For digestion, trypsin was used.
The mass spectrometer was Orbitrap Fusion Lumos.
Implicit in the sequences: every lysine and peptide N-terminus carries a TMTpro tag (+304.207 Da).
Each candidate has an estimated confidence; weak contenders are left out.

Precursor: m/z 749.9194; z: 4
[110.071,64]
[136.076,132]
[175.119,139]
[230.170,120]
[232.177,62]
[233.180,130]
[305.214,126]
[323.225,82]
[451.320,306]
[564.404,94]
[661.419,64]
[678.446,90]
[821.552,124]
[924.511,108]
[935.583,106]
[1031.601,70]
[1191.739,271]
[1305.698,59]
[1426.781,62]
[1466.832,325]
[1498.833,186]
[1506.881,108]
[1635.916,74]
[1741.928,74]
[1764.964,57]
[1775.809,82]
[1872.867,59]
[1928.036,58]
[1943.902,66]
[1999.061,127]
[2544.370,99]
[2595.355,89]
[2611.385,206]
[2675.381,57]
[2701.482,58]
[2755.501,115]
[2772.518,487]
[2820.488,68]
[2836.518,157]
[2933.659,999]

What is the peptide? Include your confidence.
M[+15.9949]KNAYEESLDQLETLKR (99%)

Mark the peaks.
{"y1": 175.119, "y4": 821.552, "y7": 1191.739, "y10": 1506.881, "y11": 1635.916, "y12": 1764.964, "y13": 1928.036, "y14": 1999.061, "b7-CH4SO": 1426.781, "b10-CH4SO": 1741.928, "precursor++": 1498.833, "immonium Y": 136.076, "whole tag": 305.214}